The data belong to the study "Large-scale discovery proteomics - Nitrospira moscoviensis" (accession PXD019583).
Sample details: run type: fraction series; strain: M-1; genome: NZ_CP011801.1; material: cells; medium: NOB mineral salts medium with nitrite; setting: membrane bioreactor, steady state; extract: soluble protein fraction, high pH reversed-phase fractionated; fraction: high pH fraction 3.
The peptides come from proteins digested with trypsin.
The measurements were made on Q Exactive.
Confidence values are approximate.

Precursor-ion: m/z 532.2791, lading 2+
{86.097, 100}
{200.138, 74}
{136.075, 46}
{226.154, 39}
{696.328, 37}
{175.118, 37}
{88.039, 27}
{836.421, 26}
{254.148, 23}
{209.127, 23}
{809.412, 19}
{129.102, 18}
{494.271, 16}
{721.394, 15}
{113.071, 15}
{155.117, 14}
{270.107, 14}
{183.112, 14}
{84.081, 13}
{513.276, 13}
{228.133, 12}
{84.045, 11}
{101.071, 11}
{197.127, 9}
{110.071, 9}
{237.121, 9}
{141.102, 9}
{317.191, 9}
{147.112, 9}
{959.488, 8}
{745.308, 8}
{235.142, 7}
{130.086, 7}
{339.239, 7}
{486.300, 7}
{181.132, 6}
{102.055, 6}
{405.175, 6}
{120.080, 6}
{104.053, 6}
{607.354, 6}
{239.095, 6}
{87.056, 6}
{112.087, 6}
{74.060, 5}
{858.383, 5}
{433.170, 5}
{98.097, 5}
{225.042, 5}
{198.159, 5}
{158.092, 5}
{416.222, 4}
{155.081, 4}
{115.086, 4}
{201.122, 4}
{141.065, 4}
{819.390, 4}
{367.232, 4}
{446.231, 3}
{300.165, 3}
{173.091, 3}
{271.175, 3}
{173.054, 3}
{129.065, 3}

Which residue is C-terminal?
That is arginine (R).

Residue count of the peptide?
Length: 9 residues.

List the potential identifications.
NIDNLGYVR - confident, 99%

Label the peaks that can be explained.
imm. L/I at 86.10; a1 at 87.06; imm. D at 88.04; imm. R-NH3 at 112.09; imm. Y at 136.08; y1-NH3 at 158.09; y1 at 175.12; a2 at 200.14; b2 at 228.13; y4 at 494.27; y5 at 607.35; y6 at 721.39; y7-NH3 at 819.39; y7 at 836.42

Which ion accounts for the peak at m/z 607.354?
m/z: 607.354 | Ion: y5 | Description: the last 5 residues (LGYVR), charge 1+

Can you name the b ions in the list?
b2.